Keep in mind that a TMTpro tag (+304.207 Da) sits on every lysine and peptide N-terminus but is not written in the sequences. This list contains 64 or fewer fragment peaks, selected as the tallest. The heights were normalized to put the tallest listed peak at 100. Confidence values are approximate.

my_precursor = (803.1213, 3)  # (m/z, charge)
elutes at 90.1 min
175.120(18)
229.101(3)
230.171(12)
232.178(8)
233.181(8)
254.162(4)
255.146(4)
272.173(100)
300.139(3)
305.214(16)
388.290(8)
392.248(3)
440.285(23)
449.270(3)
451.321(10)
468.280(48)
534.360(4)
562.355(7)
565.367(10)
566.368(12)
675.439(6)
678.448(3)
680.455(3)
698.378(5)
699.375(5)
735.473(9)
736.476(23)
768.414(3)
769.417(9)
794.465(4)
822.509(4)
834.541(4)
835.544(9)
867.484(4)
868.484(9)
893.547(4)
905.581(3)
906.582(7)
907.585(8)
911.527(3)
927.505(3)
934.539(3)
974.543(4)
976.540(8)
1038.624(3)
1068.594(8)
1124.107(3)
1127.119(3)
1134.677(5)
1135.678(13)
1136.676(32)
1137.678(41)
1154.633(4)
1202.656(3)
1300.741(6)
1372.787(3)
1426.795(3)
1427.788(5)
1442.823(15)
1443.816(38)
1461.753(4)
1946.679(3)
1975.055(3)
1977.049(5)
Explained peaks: y1 +R at 175.12, y2 +P at 272.17, b1 +S at 392.25, b2 +G at 449.27, b3 +I at 562.36, b4 +I at 675.44, b5 +F at 822.51, b6 +A at 893.55, b9 +GHD at 1202.66, b14++ at 1068.59, y2-H2O at 254.16, y2-NH3 at 255.15, a3 at 534.36, tag ion at 305.21
Candidate: SGIIFAGHDKWSLDPR
Conf.: 99%
Theoretical neutral mass: 2406.3305 Da; Error: +4.8 ppm; Share of listed intensity explained: 28%; Backbone bonds with an ion: 9 of 15; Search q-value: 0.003; Protein: Limbic system-associated membrane protein (Lsamp, Q8BLK3); Protein positions: 68-83; Precursor neutral mass: 2406.342 Da

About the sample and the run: The biological source of the sample is Mus musculus. Sample details: run type: fraction series; material: cerebellum; fraction: 30. The digest was prepared with trypsin. Spectra were recorded on Orbitrap Exploris 480 using HCD fragmentation.